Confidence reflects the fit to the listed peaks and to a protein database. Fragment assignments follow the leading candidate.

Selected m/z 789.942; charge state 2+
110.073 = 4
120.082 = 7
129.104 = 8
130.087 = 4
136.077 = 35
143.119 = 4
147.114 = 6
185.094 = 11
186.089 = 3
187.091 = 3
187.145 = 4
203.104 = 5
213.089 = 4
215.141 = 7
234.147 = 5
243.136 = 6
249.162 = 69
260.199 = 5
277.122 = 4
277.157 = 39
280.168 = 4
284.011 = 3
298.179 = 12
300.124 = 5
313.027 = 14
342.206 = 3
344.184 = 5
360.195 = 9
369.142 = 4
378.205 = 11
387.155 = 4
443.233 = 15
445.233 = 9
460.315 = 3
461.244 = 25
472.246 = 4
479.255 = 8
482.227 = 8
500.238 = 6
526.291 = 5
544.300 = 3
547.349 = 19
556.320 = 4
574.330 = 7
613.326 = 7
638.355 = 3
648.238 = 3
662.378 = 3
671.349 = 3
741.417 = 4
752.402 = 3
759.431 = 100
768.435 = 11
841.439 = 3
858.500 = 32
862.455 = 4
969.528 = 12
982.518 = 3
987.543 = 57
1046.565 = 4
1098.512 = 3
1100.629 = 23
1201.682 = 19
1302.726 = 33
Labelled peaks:
129.10 y(1)-H2O
130.09 y(1)-NH3
136.08 immonium Y
147.11 y(1)
185.09 internal PD-CO
187.15 internal IT-CO
203.10 internal TT
213.09 internal PD
215.14 internal IT
243.14 internal IE
249.16 a(2)
260.20 y(2)
277.16 b(2)
300.12 internal PDS
342.21 internal IEV
344.18 internal TIE
360.20 b(3)-H2O
378.21 b(3)
387.16 internal PDSS
445.23 internal TTIE
460.32 y(4)
461.24 b(4)-H2O
479.26 b(4)
500.24 internal PDSSI
547.35 y(5)
574.33 b(5)-H2O
613.33 internal PDSSIL
662.38 y(6)
741.42 y(7)-H2O
759.43 y(7)
858.50 y(8)
969.53 y(9)-H2O
987.54 y(9)
1100.63 y(10)
1201.68 y(11)
1302.73 y(12)
Sequences that fit:
#1 YITTIEVPDSSILK | 0.99
Modified residues: none | Formula: C72H119N15O24 | Share of listed intensity explained: 80% | Bond coverage: 11 of 13 | Measured neutral mass: 1577.869 Da | Order not fixed by the main ion series: Y1-I2, S11-I12

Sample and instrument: Sample: Homo sapiens. The fragments were produced by HCD.